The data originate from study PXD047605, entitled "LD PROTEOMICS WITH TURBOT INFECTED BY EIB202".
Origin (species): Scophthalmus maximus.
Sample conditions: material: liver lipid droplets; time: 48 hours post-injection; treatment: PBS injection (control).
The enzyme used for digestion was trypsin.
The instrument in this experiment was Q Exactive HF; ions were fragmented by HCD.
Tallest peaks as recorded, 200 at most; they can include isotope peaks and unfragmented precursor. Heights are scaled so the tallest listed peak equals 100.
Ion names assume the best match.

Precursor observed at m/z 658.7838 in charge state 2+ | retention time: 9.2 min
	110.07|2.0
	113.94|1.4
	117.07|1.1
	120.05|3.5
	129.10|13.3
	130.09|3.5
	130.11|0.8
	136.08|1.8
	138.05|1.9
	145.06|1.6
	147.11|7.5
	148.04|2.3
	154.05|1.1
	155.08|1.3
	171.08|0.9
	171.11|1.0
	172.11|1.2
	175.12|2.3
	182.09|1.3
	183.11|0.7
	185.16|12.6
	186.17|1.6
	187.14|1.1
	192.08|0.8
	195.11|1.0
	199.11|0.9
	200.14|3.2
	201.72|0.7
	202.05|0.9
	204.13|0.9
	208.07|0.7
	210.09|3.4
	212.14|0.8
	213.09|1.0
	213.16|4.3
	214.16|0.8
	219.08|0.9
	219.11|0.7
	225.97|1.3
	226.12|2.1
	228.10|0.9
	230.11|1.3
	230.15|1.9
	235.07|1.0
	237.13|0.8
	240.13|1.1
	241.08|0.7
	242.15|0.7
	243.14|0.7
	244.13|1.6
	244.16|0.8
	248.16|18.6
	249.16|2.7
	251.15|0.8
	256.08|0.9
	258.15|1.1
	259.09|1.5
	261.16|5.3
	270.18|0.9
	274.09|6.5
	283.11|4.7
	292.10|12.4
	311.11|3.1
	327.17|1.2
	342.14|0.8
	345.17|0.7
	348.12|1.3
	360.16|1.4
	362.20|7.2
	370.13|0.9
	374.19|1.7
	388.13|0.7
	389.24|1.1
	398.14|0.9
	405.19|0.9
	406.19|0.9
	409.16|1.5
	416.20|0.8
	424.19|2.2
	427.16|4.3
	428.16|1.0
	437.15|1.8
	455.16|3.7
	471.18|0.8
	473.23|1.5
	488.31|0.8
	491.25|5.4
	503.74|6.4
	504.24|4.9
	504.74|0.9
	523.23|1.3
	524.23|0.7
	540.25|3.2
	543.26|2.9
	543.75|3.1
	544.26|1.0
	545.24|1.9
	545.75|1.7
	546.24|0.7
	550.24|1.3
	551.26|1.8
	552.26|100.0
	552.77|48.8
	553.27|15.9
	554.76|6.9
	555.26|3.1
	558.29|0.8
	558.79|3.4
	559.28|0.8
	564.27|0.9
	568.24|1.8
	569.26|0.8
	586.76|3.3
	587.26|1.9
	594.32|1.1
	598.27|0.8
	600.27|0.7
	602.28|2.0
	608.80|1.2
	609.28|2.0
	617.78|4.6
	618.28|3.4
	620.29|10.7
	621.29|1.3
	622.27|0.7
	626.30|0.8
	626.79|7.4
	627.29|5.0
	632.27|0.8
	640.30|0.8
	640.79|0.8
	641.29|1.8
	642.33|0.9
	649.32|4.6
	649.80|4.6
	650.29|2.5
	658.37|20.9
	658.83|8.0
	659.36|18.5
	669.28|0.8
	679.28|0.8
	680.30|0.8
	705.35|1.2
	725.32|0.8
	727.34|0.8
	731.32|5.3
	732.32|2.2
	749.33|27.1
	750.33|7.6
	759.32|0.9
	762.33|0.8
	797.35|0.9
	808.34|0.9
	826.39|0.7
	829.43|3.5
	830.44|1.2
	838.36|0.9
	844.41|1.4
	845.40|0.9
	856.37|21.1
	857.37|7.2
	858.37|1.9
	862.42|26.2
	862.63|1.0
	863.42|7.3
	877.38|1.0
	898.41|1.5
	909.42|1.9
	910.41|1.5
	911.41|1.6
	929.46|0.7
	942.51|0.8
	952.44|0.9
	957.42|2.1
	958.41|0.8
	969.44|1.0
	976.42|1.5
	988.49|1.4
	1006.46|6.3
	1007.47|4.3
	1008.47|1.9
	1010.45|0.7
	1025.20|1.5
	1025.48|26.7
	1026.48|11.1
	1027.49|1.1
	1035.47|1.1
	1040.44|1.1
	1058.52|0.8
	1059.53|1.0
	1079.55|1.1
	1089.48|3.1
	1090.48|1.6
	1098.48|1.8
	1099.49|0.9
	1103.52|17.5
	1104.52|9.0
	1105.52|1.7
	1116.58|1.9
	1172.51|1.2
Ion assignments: 147.11 y1+ +K; 261.16 y2+ +N; 362.20 y3+ +T; 491.25 y4+ +E; 620.29 y5+ +E; 749.33 y6+ +E; 862.42 y7+ +L; 1025.48 y8+ +Y; 1172.51 y9+ +M(ox); 586.76 y9++; 145.06 b2+ +GS; 292.10 b3+ +M(ox); 455.16 b4+ +Y; 568.24 b5+ +L; 129.10 y1-H2O+; 130.09 y1-NH3+; 244.13 y2-NH3+; 473.23 y4-H2O+; 602.28 y5-H2O+; 731.32 y6-H2O+; 844.41 y7-H2O+; 554.76 y9-CH4SO++; 228.10 b3-CH4SO+; 274.09 b3-H2O+; 437.15 b4-H2O+; 504.24 b5-CH4SO+; 679.28 b6-H2O+; 762.33 b7-CH4SO+; 117.07 a2+; 427.16 a4+; 540.25 a5+; 626.79 parent-CH4SO++; 370.13 int(EEE-H2O); 388.13 int(EEE); 398.14 int(SM(ox)Y); 406.19 int(YLE); 424.19 int(M(ox)YL); 136.08 immonium Y; 130.11 y1-H2O+ isotope; 428.16 a4+ isotope; 555.26 y9-CH4SO++ isotope; 587.26 y9++ isotope; 621.29 y5+ isotope; 627.29 parent-CH4SO++ isotope; 750.33 y6+ isotope; 863.42 y7+ isotope; 1026.48 y8+ isotope; 1027.49 y8+ 2nd isotope
Rank 1: GSM(ox)YLEEETNK [90%]
PTMs: oxidation on M3 | Molecular formula: C54H85N13O23S | Calculated monoisotopic mass: 1315.5602 Da | Error: -5.4 ppm | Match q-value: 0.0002 | Order not fixed by the main ion series: G1-S2